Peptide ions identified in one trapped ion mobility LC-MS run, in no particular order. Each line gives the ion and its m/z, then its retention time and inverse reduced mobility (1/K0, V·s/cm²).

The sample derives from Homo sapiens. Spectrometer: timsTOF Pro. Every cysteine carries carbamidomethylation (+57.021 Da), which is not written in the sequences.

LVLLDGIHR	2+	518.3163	50.9	0.892
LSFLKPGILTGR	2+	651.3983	61.9	0.984
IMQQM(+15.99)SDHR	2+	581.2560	1.1	0.884
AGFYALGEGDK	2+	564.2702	44.5	0.860
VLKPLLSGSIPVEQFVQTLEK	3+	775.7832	96.5	0.939
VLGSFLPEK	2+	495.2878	46.7	0.811
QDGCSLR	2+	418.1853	5.7	0.758
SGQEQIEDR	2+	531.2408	14.4	0.840
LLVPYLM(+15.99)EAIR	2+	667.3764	78.0	0.960
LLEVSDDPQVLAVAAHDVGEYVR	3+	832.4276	89.8	1.085
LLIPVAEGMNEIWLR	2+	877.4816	99.0	1.089
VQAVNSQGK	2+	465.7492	0.6	0.801
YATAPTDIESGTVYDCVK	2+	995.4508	55.0	1.152
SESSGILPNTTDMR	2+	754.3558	47.5	1.004
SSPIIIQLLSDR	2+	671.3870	85.4	0.985
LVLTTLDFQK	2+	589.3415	66.0	0.921
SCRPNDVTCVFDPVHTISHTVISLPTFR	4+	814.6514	84.8	0.990
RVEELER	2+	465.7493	20.7	0.830
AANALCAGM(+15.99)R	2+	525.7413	18.4	0.825
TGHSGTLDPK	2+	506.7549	0.4	0.827
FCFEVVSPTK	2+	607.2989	59.2	0.912
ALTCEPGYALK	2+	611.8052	41.1	0.942
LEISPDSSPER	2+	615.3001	36.1	0.906
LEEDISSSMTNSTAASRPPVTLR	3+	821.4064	55.0	0.983
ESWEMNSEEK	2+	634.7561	31.4	0.923
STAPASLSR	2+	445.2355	19.5	0.777
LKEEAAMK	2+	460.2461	10.1	0.801
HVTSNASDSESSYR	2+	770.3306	14.8	0.978
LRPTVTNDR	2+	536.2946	15.7	0.865
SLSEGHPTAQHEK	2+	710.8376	3.8	0.950
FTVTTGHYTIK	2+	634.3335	39.4	0.982
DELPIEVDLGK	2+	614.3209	70.3	0.913
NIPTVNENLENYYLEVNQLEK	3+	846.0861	85.0	1.027
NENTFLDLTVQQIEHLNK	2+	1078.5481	86.5	1.272
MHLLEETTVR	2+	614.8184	38.6	0.920
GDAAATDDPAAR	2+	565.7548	18.0	0.868
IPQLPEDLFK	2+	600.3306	76.1	0.908
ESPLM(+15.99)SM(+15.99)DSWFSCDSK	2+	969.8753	54.0	1.140
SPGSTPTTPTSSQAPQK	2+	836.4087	23.6	1.057
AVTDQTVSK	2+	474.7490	15.5	0.804
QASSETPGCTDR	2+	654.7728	12.8	0.915
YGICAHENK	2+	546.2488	15.4	0.874
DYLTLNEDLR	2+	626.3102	61.1	0.955
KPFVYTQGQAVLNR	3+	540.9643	42.2	0.814
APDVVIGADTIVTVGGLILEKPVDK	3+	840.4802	99.6	1.079
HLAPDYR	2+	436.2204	17.8	0.837
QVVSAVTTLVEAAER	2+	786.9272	75.9	1.046
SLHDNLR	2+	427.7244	9.8	0.792
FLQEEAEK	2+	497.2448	25.7	0.857
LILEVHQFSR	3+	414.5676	49.0	0.790
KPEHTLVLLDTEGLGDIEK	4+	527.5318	64.2	0.867
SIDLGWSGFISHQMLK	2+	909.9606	82.0	1.193
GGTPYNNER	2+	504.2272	10.3	0.835
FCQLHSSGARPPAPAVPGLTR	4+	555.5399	46.4	0.930
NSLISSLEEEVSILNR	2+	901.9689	100.6	1.091
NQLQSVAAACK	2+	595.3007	28.5	0.897
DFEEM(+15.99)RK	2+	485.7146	7.2	0.809